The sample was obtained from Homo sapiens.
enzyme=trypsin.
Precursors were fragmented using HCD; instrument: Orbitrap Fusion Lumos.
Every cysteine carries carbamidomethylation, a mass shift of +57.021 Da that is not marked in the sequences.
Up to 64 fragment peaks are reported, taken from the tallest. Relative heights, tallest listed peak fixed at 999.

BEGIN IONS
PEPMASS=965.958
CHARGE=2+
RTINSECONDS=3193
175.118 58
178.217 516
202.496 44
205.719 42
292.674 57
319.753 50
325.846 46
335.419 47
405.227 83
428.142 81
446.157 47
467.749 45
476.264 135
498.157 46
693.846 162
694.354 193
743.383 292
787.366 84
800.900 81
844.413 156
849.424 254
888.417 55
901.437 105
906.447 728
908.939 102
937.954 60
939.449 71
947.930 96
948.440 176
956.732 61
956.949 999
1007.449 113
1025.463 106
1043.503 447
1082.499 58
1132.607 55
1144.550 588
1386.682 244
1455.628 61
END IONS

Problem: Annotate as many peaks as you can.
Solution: 175.118 = y1 | 405.227 = y3 | 428.142 = b4-H2O | 446.157 = b4 | 476.264 = y4 | 693.846 = y11++ | 694.354 = y11++ isotope | 743.383 = y12++ | 787.366 = b6 | 800.900 = y13++ | 844.413 = y14++ | 849.424 = y7 | 888.417 = b7 | 901.437 = y15++ | 906.447 = y8 | 956.949 = precursor-H2O++ | 1007.449 = b8-H2O | 1025.463 = b8 | 1043.503 = y9 | 1082.499 = b9 | 1144.550 = y10 | 1386.682 = y11 | 1455.628 = b12

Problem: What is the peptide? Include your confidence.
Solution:
1. ENSDVK[+114.0429]THGPFEAVMR (99%)

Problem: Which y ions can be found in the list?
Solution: y1, y3, y4, y7, y8, y9, y10, y11, y12, y13, y14 and y15.